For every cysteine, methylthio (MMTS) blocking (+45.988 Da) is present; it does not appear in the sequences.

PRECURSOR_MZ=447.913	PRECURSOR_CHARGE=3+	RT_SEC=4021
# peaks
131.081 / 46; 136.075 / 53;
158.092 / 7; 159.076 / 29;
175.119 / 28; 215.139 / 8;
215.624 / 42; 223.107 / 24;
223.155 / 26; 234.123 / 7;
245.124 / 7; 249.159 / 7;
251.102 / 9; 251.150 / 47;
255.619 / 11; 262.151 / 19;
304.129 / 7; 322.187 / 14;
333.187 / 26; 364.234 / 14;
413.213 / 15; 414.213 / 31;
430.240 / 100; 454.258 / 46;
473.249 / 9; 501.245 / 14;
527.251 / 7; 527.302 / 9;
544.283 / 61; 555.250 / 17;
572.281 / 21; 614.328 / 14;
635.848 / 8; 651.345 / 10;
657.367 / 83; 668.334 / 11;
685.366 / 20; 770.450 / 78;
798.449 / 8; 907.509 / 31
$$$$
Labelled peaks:
ion	m/z
y1 +R	175.119
y2 +S	262.151
y3 +A	333.187
y4 +P	430.240
y4 2+	215.624
y5 +N	544.283
y6 +I	657.367
y7 +L	770.450
y8 +H	907.509
y8 2+	454.258
y11 2+ +SYL	635.848
b2 +AS	159.076
b5 +YLH	572.281
b6 +L	685.366
b7 +I	798.449
y1-NH3	158.092
y2-NH3	245.124
y4-NH3	413.213
y5-NH3	527.251
b3-H2O	304.129
a2	131.081
int(SY-CO)	223.107
int(LH-CO)	223.155
int(SY)	251.102
int(LH)	251.150
int(LHL)	364.234
int(YLH)	414.213
int(SYLH)	501.245
imm Y	136.075
Peptide: ASYLHLINPASR, 0.99
Mods: none
Share of listed intensity explained: 89%
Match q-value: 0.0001
Precursor neutral mass: 1340.717 Da

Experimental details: The origin of the sample is Marchantia polymorpha. Proteolysis was carried out with trypsin. Fragmentation was carried out by HCD, with Orbitrap Exploris 480 as the instrument.